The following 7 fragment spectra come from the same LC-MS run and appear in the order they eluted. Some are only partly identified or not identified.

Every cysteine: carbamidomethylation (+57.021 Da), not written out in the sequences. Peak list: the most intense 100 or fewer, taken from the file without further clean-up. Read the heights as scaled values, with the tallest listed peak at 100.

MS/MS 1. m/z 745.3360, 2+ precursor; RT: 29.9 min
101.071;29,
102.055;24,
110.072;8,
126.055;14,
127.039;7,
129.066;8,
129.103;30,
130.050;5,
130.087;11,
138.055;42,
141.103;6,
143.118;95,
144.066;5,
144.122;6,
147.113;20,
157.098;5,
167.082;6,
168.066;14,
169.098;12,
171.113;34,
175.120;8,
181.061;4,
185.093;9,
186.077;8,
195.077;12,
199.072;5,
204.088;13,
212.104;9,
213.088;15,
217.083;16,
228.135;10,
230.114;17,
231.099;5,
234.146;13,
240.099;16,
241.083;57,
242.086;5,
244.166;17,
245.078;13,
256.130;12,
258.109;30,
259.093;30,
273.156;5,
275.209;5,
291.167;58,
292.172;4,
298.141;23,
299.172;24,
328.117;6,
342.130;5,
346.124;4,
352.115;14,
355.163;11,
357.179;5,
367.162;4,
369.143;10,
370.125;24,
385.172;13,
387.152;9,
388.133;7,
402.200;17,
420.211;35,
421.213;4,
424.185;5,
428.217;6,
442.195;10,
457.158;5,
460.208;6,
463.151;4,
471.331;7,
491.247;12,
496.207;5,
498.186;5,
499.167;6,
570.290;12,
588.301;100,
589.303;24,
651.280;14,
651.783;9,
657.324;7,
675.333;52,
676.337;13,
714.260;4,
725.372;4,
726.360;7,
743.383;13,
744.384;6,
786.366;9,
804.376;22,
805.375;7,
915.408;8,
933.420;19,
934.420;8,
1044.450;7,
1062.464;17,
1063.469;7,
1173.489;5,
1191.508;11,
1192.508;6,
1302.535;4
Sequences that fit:
#1 AVQEEEESPAEGSK (0.99)
Monoisotopic mass: 1488.6580 Da
Intensity explained: 77%
Bond coverage: 12 of 13
Precursor neutral mass: 1488.657 Da
Fragment assignments:
588.301 → y6
143.118 → a2
291.167 → y3
241.083 → EE-H2O internal
675.333 → y7
420.211 → y4
171.113 → b2
258.109 → QE internal
129.103 → y1-H2O
259.093 → EE internal
101.071 → immonium Q
102.055 → immonium E
299.172 → b3
589.303 → y6 iso1
298.141 → PAE internal
804.376 → y8
147.113 → y1
933.420 → y9
1062.464 → y10
230.114 → QE-CO internal
402.200 → y4-H2O
217.083 → ES internal
240.099 → QE-H2O internal
651.280 → y12-H2O²⁺
234.146 → y2
676.337 → y7 iso1
385.172 → ESPA internal
169.098 → PA internal
570.290 → y6-H2O
491.247 → y5
256.130 → SPA internal
1191.508 → y11
130.087 → y1-NH3
355.163 → PAEG internal
369.143 → QEE-H2O internal
442.195 → PAEGS internal
228.135 → VQ internal
387.152 → QEE internal
786.366 → y8-H2O
651.783 → y12-H2O²⁺ iso1
185.093 → SP internal
934.420 → y9 iso1
915.408 → y9-H2O
657.324 → y7-H2O
805.375 → y8 iso1
1063.469 → y10 iso1
1044.450 → y10-H2O
428.217 → b4
1192.508 → y11 iso1
328.117 → EES-H2O internal
167.082 → SP-H2O internal
144.122 → a2 iso1
141.103 → PA-CO internal
157.098 → SP-CO internal
273.156 → y3-H2O
199.072 → ES-H2O internal
231.099 → EE-CO internal
357.179 → VQE internal
1173.489 → y11-H2O
242.086 → EE-H2O internal iso1
1302.535 → y12-NH3
292.172 → y3 iso1
346.124 → EES internal
421.213 → y4 iso1

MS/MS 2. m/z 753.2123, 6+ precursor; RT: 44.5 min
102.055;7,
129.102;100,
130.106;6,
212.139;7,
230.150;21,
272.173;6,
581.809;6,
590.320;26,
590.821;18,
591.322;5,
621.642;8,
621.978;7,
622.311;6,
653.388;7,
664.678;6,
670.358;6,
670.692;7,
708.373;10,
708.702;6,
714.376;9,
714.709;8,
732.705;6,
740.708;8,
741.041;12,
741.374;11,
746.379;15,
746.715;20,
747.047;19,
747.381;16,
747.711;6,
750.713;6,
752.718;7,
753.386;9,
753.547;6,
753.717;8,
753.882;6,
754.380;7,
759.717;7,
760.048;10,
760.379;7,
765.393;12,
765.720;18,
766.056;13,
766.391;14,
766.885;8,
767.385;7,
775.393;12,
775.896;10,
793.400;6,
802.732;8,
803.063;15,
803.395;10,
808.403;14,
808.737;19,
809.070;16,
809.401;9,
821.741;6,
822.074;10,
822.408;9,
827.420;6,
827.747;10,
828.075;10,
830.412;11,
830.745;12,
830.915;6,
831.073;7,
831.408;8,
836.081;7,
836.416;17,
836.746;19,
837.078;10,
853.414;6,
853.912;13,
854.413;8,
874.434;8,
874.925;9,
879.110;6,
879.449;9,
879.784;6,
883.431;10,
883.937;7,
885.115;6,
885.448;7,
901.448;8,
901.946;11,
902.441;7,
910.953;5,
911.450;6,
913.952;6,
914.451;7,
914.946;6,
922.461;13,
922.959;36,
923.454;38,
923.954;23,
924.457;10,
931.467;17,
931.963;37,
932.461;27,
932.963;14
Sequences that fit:
#1 YRRPFRPRPPQQPTTEGGDGETKPSQ[Deamidated]GPTDGSRPEPQRPR (0.70)
#2 YRRPFRPRPPQ[Deamidated]QPTTEGGDGETKPSQGPTDGSRPEPQRPR (0.05)
#3 YRRPFRPRPPQQ[Deamidated]PTTEGGDGETKPSQGPTDGSRPEPQRPR (0.05)
#4 none of these (0.20)
Precursor neutral mass: 4513.230 Da
Fragment assignments (best match):
923.454 → y17-H2O²⁺ iso1
931.963 → y17²⁺
922.959 → y17-H2O²⁺
932.461 → y17²⁺ iso1
590.320 → y10²⁺
923.954 → y17-H2O²⁺ iso2
746.715 → b19³⁺ iso1
747.047 → b19³⁺ iso2
836.746 → y24³⁺ iso1
808.737 → b21³⁺ iso1
590.821 → y10²⁺ iso1
765.720 → b20³⁺ iso1
836.416 → y24³⁺
747.381 → b19³⁺ iso3
809.070 → b21³⁺ iso2
746.379 → b19³⁺
932.963 → y17²⁺ iso2
766.391 → b20³⁺ iso3
808.403 → b21³⁺
766.056 → b20³⁺ iso2
775.393 → y14²⁺
765.393 → b20³⁺
775.896 → y14²⁺ iso1
883.431 → y16²⁺
837.078 → y24³⁺ iso2
924.457 → y17-H2O²⁺ iso3
874.925 → y16-NH3²⁺
809.401 → b21³⁺ iso3
621.642 → y17³⁺
874.434 → y16-H2O²⁺
653.388 → y5
883.937 → y16²⁺ iso1
102.055 → immonium E
621.978 → y17³⁺ iso1
581.809 → y10-NH3²⁺
272.173 → y2
622.311 → y17³⁺ iso2
591.322 → y10²⁺ iso2

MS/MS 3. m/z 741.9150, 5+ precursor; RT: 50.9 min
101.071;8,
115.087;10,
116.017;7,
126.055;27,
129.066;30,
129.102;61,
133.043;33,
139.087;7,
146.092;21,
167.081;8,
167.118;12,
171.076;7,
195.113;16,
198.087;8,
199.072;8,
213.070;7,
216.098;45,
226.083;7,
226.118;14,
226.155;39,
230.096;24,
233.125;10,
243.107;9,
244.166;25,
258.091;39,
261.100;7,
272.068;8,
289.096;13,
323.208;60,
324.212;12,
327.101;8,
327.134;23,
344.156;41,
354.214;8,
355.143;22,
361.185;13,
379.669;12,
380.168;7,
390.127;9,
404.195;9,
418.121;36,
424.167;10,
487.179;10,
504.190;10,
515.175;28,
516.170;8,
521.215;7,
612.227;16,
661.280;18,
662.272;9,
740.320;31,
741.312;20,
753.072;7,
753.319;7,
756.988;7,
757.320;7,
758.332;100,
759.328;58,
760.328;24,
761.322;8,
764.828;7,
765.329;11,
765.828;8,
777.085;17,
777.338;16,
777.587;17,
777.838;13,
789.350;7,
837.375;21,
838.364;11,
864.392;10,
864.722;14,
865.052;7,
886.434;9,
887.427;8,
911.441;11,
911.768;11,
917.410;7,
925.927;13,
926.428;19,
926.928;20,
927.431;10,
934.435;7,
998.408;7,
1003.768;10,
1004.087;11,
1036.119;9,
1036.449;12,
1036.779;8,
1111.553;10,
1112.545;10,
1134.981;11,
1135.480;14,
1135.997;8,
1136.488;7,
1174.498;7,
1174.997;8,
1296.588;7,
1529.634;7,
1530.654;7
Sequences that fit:
#1 TNQCPPPCCPPKPCCPPKPCCPQ[Deamidated]KPPCCPK (0.55)
#2 none of these (0.45)
Precursor neutral mass: 3704.539 Da
Fragment assignments:
758.332 → y6
129.102 → y1-H2O
323.208 → PPK internal
216.098 → b2
344.156 → b3
226.155 → y2-H2O
418.121 → PCC internal
133.043 → immonium C(cam)
740.320 → PCCPPK internal
515.175 → PPCC internal
244.166 → y2
327.134 → b3-NH3
355.143 → CPP internal
926.928 → y15²⁺ iso1
926.428 → y15²⁺
661.280 → y5
612.227 → PPPCC internal
777.338 → b7-H2O
1135.480 → y18²⁺ iso1
864.722 → y21³⁺ iso1
324.212 → PPK internal iso1
379.669 → y6²⁺
1134.981 → y18²⁺
765.329 → y12²⁺
504.190 → b4
864.392 → y21³⁺
927.431 → y15²⁺ iso2
886.434 → y7
404.195 → y3
198.087 → b2-H2O
199.072 → b2-NH3
101.071 → immonium Q
765.828 → y12²⁺ iso1
865.052 → y21³⁺ iso2
1529.634 → y12
380.168 → y6²⁺ iso1
756.988 → y18³⁺
757.320 → y18³⁺ iso1

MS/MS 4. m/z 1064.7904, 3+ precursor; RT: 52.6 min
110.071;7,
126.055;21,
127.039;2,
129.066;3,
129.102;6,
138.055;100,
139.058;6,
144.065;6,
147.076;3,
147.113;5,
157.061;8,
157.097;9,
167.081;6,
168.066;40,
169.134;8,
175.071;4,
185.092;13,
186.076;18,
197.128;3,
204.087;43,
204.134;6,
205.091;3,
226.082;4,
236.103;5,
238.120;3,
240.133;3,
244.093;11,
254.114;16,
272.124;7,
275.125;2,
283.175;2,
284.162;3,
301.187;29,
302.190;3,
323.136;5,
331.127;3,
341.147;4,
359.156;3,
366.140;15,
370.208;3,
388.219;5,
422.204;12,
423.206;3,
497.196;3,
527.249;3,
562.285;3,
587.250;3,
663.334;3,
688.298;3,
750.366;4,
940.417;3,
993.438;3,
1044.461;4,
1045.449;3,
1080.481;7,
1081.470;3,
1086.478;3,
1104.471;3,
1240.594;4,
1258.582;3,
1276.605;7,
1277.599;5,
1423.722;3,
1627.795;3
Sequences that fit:
#1 SSSPS[Phospho]SPAAVN[Deamidated]HHSSSDISPVSNESTSSSPGK (0.65)
#2 SSSPSSPAAVNHHSSSDIS[Phospho]PVSNESTSSSPGK as its M+1 isotope (0.15)
#3 none of these (0.20)
Precursor neutral mass: 3191.349 Da
Fragment assignments (best match):
301.187 → y3
254.114 → SSP-H2O internal
244.093 → b3-H2O
157.061 → b2-H2O
1276.605 → y13
110.071 → immonium H
1080.481 → y11
272.124 → SSP internal
129.102 → y1-H2O
204.134 → y2
1277.599 → y13 iso1
388.219 → y4
147.113 → y1
341.147 → b4-H2O
175.071 → b2
750.366 → y8
527.249 → PVSNE internal
302.190 → y3 iso1
359.156 → b4
284.162 → y3-NH3
147.076 → a2
240.133 → PAA internal
562.285 → y6
1258.582 → y13-H2O
331.127 → SNE internal
370.208 → y4-H2O
663.334 → y7
283.175 → y3-H2O

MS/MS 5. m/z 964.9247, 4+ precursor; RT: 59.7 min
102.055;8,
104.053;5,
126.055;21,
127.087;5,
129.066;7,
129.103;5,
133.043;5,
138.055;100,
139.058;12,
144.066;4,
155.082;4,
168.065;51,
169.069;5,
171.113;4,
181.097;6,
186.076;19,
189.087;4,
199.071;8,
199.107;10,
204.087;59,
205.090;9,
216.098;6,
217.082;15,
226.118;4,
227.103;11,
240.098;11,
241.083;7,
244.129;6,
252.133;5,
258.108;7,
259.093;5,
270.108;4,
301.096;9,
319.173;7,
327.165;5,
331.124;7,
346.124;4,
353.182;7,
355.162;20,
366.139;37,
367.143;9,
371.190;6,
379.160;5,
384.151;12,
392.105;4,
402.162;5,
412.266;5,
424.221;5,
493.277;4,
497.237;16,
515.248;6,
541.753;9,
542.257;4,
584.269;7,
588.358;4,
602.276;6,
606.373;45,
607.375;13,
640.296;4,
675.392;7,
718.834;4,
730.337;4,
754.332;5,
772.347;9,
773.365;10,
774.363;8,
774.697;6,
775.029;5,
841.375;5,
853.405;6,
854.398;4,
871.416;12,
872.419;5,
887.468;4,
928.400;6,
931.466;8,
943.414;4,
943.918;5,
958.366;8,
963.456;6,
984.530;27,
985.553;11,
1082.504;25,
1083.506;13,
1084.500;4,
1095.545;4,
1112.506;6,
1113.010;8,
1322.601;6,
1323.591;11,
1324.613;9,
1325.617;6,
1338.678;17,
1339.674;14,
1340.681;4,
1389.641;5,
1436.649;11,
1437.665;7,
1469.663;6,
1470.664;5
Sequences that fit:
#1 EGTNLSQESMSEEQPTATASENVPEQPPDS[Phospho]PPHKK (0.90)
Monoisotopic mass: 3855.6782 Da
Intensity explained: 36%
Bond coverage: 9 of 34
Precursor neutral mass: 3855.670 Da
Fragment assignments:
606.373 → y5
984.530 → y9-H3PO4
1082.504 → y9
355.162 → EQP internal
1338.678 → y12-H3PO4
497.237 → b5-H2O
1339.674 → y12-H3PO4 iso1
607.375 → y5 iso1
1083.506 → y9 iso1
384.151 → b4-H2O
1436.649 → y12
773.365 → y6
541.753 → y9²⁺
102.055 → a1
774.363 → y6 iso1
331.124 → SEN internal
584.269 → b6-H2O
675.392 → y6-H3PO4
244.129 → ATA internal
1322.601 → y11-NH3
515.248 → b5
602.276 → b6
371.190 → PTAT internal
928.400 → b9-H2O
412.266 → y3
327.165 → QPT internal
841.375 → b8-H2O
402.162 → b4
104.053 → immonium M
129.103 → y1-H2O
887.468 → y8-H3PO4
226.118 → ATA-H2O internal
718.834 → y12²⁺
346.124 → SEE internal
730.337 → b7
270.108 → b3-H2O
1340.681 → y12-H3PO4 iso2
542.257 → y9²⁺ iso1

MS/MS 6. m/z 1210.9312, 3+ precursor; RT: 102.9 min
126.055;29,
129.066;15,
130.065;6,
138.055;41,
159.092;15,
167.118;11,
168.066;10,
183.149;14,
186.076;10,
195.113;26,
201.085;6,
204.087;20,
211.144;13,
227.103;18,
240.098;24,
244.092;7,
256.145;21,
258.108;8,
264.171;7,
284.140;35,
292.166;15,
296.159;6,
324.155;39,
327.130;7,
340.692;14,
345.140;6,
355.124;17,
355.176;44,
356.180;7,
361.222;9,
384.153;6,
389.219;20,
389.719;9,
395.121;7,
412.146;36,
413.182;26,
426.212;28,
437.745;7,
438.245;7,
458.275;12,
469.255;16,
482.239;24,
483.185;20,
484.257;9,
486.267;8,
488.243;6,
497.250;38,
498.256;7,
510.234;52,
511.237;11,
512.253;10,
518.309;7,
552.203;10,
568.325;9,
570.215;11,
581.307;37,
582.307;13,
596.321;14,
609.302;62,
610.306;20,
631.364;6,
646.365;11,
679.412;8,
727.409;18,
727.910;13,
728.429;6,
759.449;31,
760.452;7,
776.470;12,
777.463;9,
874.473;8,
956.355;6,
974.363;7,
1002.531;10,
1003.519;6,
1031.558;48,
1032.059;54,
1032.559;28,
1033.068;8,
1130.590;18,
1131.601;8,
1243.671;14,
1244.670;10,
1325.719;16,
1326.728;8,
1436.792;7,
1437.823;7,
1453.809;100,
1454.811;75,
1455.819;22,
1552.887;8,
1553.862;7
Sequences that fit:
#1 EQDGASADAEPWAAAVPPEWVPIIQQDIQSQRK (0.90)
Monoisotopic mass: 3629.7750 Da
Intensity explained: 63%
Bond coverage: 12 of 32
Precursor neutral mass: 3629.772 Da
Fragment assignments:
1453.809 → y12
1454.811 → y12 iso1
609.302 → PPEWV internal
1032.059 → y17²⁺ iso1
510.234 → PPEW internal
1031.558 → y17²⁺
355.176 → PWA internal
324.155 → PPE internal
497.250 → PWAAA internal
412.146 → b4-H2O
759.449 → y6
1032.559 → y17²⁺ iso2
426.212 → PWAA internal
413.182 → EPW internal
240.098 → b2-H2O
1455.819 → y12 iso2
483.185 → b5-H2O
610.306 → PPEWV internal iso1
727.409 → y12²⁺
1130.590 → y9
355.124 → b3-H2O
159.092 → immonium W
596.321 → PWAAAV internal
1243.671 → y10
727.910 → y12²⁺ iso1
646.365 → y5
511.237 → PPEW internal iso1
570.215 → b6-H2O
1002.531 → y8
512.253 → PEWV internal
1244.670 → y10 iso1
1131.601 → y9 iso1
1552.887 → y13
874.473 → y7
258.108 → b2
1033.068 → y17²⁺ iso3
1436.792 → y12-NH3
498.256 → PWAAA internal iso1
356.180 → PWA internal iso1
438.245 → y7²⁺ iso1
244.092 → DGA internal
437.745 → y7²⁺
974.363 → b10
760.452 → y6 iso1
518.309 → y4
956.355 → b10-H2O
345.140 → a3

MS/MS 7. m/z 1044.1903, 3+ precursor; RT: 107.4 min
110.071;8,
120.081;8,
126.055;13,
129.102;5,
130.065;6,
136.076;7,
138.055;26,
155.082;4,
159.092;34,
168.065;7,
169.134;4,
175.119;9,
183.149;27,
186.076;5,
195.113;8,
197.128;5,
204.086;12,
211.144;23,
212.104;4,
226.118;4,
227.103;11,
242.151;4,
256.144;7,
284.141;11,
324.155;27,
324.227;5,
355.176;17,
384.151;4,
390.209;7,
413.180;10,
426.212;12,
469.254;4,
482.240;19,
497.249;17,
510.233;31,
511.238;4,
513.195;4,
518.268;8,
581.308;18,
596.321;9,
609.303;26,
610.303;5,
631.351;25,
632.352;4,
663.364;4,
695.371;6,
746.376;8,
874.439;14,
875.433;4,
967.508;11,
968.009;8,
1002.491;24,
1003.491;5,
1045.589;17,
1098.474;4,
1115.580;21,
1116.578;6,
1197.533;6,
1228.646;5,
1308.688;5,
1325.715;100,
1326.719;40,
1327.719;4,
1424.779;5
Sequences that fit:
#1 GASADAEPWAAAVPPEWVPIIQQDIQSQR (0.90)
Monoisotopic mass: 3129.5520 Da
Intensity explained: 78%
Bond coverage: 13 of 28
Precursor neutral mass: 3129.549 Da
Fragment assignments:
1325.715 → y11
1326.719 → y11 iso1
159.092 → immonium W
510.233 → PPEW internal
183.149 → PI-CO internal
324.155 → PPE internal
609.303 → PPEWV internal
631.351 → y5
1002.491 → y8
211.144 → PI internal
1115.580 → y9
355.176 → PWA internal
497.249 → PWAAA internal
874.439 → y7
426.212 → PWAA internal
227.103 → EP internal
284.141 → PW internal
967.508 → y16²⁺
413.180 → EPW internal
596.321 → PWAAAV internal
175.119 → y1
746.376 → y6
968.009 → y16²⁺ iso1
195.113 → PP internal
518.268 → y4
256.144 → PW-CO internal
390.209 → y3
1197.533 → b13
1116.578 → y9 iso1
695.371 → PIIQQD internal
1228.646 → y10
1308.688 → y11-NH3
1424.779 → y12
1003.491 → y8 iso1
197.128 → VP internal
324.227 → PII internal
610.303 → PPEWV internal iso1
1327.719 → y11 iso2
242.151 → IQ internal
511.238 → PPEW internal iso1
384.151 → b5-H2O
1098.474 → b12
169.134 → VP-CO internal
663.364 → y11²⁺
632.352 → y5 iso1

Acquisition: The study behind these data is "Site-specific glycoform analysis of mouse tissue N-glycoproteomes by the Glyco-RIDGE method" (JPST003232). The material is from Mus musculus. Experimental condition: material: testis. Digestion was done with trypsin. Acquisition was done on LTQ Orbitrap Velos.